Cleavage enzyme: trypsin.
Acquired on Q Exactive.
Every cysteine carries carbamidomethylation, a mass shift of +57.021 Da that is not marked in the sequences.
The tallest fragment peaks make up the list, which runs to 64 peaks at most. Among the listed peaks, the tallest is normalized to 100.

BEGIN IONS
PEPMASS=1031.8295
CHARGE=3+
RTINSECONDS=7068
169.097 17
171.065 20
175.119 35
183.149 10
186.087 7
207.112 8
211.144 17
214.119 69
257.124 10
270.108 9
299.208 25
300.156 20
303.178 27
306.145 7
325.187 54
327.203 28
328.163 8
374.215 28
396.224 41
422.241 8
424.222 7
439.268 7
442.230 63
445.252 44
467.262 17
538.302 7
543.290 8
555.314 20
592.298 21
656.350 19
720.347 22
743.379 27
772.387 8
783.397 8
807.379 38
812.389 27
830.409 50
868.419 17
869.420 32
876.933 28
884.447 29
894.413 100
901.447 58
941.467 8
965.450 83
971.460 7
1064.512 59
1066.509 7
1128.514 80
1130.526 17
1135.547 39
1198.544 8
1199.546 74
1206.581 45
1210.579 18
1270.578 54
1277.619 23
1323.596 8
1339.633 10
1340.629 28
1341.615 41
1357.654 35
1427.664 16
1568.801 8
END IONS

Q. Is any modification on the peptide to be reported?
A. Reportable modification: yes; oxidation on M27.

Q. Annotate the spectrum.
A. 175.119 y1 +R; 303.178 y2 +Q; 374.215 y3 +A; 445.252 y4 +A; 720.347 y6 +QM[Oxidation]; 807.379 y7 +S; 894.413 y8 +S; 965.450 y9 +A; 1128.514 y10 +Y; 1199.546 y11 +A; 1270.578 y12 +A; 1341.615 y13 +A; 214.119 b3 +AAA; 327.203 b4 +I; 442.230 b5 +D; 555.314 b6 +I; 783.397 b8 +NN; 884.447 b9 +T; 941.467 b10 +G; 1210.579 b13 +PGD; 1357.654 b14 +F; 656.350 y6-CH4SO; 743.379 y7-CH4SO; 830.409 y8-CH4SO; 901.447 y9-CH4SO; 1064.512 y10-CH4SO; 1135.547 y11-CH4SO; 1206.581 y12-CH4SO; 1277.619 y13-CH4SO; 424.222 b5-H2O; 1339.633 b14-H2O; 299.208 a4; 183.149 internal-PL-CO; 186.087 internal-NA; 211.144 internal-PL; 257.124 internal-NAA; 270.108 internal-PGD; 300.156 internal-AID; 306.145 internal-AAY; 325.187 internal-PLN; 328.163 internal-NAAA; 396.224 internal-PLNA; 467.262 internal-PLNAA; 538.302 internal-PLNAAA

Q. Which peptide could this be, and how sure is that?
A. AAAIDINNTGPGDFPLNAAAAYASSQM[Oxidation]AAQR
ID confidence: very strong, 99%
Also possible: none in contention

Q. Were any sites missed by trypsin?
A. Missed sites: 0.